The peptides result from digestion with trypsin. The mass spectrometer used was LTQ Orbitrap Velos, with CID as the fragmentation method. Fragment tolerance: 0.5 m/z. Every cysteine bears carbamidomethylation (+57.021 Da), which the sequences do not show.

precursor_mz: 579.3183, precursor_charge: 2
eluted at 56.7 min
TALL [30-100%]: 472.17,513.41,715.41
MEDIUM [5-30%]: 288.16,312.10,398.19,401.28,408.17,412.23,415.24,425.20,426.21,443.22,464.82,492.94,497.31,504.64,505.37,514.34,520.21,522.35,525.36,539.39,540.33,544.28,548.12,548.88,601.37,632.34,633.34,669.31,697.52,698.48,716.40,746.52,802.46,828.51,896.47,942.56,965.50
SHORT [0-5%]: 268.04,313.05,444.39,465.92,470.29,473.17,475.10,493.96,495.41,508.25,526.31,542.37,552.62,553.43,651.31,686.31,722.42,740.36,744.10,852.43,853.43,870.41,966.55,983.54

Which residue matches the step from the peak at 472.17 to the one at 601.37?
It works out to 129.20, which fits glutamate (E) (residue mass 129.04).

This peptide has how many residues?
11 residues in total.

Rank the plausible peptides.
1. GGTNINEALLR (confidence 99%)

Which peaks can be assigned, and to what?
y(6) (715.41) | y(9)-H2O^2 (513.41) | y(4) (472.17) | y(6) iso1 (716.40) | y(5) (601.37) | y(3) (401.28) | y(7) (828.51) | b(5)-NH3 (426.21) | y(9)^2 (522.35) | y(2) (288.16) | b(5) (443.22) | b(5)-H2O (425.20) | y(8) (942.56) | b(6)-NH3 (540.33) | b(7)-NH3 (669.31) | b(10)-H2O (965.50) | b(4)-H2O (312.10) | b(9)-NH3 (853.43) | y(4) iso1 (473.17) | b(10) (983.54) | b(9)-H2O (852.43) | b(5) iso1 (444.39) | b(7) (686.31) | b(8)-NH3 (740.36) | b(9) (870.41)